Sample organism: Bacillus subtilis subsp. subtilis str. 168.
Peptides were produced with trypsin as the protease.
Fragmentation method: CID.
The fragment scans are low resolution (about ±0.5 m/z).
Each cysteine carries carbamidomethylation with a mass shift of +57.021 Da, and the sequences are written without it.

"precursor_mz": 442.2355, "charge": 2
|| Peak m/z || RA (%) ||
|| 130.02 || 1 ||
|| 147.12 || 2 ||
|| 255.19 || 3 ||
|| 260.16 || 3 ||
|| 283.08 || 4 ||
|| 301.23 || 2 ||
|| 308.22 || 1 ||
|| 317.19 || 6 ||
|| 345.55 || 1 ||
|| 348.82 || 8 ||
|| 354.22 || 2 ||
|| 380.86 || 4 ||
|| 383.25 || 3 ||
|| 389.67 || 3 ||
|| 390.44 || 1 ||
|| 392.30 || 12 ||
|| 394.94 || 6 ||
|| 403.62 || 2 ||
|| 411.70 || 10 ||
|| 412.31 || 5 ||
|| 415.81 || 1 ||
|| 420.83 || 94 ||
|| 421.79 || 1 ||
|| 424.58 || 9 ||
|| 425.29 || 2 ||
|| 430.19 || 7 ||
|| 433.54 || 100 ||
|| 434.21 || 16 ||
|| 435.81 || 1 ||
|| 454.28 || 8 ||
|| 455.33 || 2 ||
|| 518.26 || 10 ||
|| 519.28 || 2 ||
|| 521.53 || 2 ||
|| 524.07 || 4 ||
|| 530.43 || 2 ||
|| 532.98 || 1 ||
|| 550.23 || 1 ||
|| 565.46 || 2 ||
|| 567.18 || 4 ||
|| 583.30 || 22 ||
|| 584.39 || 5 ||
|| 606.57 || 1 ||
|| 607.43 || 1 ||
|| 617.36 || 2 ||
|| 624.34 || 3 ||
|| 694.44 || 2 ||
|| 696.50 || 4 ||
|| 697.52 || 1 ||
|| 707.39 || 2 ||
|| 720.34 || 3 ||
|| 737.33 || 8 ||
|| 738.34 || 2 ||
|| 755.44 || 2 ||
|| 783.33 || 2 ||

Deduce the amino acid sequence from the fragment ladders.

In neutral form, the 2+ precursor at m/z 442.2355 has a mass of 882.456 Da.

With water plus a proton (19.018) as the starting point, the y ladder from the C-terminus reads:
y1 147.12: +128.10 = K/Q
y2 260.16: +113.04 = L/I
y3 317.19: +57.03 = G
y4 454.28: +137.09 = H
y5 583.30: +129.02 = E
y6 696.50: +113.20 = L/I
Delta mass, final y ion to intact peptide (MH+): 186.96 = an open gap

Reading the b ions from the N-terminus, with a proton (1.007) as the start:
b 301.23: +300.22 = a mass that would fit H + Y, or N + W
b 430.19: +128.96 = E
b 567.18: +136.99 = H
b 624.34: +57.16 = G
b 737.33: +112.99 = L/I
(MH+ - H2O) less the final b ion: 128.12 = K/Q

Sequence with mass gaps: [gap 186.96]LEHGL(K/Q). L stands for leucine or isoleucine, which have the same mass.

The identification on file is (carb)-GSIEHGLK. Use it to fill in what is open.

Gap 186.96 -> (carb)-GS (187.059)
Calculated mass 882.456 Da; observed 882.456 Da.

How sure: 0.90
Matched peaks: 433.54 [precursor-H2O^2+]; 583.30 [y5]; 434.21 [precursor-NH3^2+]; 392.30 [y7^2+]; 348.82 [y6^2+]; 454.28 [y4]; 737.33 [b7]; 430.19 [b4]; 317.19 [y3]; 584.39 [y5 13C]; 283.08 [b3-H2O]; 567.18 [b5]; 696.50 [y6]; 260.16 [y2]; 624.34 [b6]; 720.34 [b7-NH3]; 301.23 [b3]; 147.12 [y1]; 738.34 [b7 13C]; 455.33 [y4 13C]; 697.52 [y6 13C]